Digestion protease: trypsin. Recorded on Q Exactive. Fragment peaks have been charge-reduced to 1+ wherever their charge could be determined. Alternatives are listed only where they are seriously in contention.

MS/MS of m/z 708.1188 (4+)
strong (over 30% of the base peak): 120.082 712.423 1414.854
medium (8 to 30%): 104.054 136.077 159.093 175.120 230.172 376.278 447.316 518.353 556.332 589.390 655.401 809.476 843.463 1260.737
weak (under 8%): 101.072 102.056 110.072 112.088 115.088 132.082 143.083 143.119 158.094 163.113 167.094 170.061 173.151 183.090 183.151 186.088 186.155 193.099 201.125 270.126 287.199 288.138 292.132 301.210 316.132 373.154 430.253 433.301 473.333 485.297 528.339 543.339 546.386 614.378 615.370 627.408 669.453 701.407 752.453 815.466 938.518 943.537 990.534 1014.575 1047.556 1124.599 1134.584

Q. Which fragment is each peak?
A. 376.278: y1, 447.316: y2, 518.353: y3, 589.390: y4, 752.453: y5, 809.476: y6, 938.518: y7, 1124.599: y8, 485.297: b3, 556.332: b4, 655.401: b5, 712.423: b6, 843.463: b7, 990.534: b8, 1047.556: b9, 1134.584: b10, 528.339: a4, 627.408: a5, 815.466: a7, 115.088: int(AA-CO), 143.083: int(AA), 158.094: int(GQ-CO), 186.088: int(GQ), 201.125: int(TV), 270.126: int(WT-H2O), 288.138: int(WT), 292.132: int(FGS), 316.132: int(WE), 373.154: int(WEG), 101.072: imm. Q, 102.056: imm. E, 104.054: imm. M, 120.082: imm. F, 136.077: imm. Y, 159.093: imm. W, 230.172: tag ion

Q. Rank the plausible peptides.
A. (tmt)-GPTAVGMFGSGQWTVWEGYAAAK(tmt)
Probability correct: 99%